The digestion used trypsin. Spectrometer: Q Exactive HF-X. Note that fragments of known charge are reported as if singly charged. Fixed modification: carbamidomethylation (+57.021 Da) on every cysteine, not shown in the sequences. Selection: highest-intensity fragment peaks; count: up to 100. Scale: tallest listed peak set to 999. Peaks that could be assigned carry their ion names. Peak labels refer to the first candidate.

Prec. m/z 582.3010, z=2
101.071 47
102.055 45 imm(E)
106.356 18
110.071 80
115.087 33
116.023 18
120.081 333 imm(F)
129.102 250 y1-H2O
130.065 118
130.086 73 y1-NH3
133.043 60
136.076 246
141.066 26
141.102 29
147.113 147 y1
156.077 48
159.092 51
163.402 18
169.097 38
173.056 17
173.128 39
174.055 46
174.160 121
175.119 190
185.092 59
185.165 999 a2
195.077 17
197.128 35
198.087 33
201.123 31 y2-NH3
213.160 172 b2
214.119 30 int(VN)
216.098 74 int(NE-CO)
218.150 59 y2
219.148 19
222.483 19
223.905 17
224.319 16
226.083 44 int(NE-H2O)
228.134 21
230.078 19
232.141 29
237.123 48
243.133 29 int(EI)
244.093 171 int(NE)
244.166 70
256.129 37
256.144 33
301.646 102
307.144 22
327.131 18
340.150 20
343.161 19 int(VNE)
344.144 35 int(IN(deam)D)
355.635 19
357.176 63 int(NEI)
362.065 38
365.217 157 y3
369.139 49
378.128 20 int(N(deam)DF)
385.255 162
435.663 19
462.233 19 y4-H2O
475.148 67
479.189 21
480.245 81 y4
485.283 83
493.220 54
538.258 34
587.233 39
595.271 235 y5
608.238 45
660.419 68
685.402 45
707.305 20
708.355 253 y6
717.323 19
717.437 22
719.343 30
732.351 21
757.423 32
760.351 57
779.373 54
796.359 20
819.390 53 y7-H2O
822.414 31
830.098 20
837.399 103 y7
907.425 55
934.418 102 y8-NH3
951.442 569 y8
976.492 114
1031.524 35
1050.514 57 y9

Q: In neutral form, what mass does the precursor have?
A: Using (m/z − 1.00728) × 2, the mass is 1162.587 Da.

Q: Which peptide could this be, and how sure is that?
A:
  LVNEIN(deam)DFAK (confidence 0.99)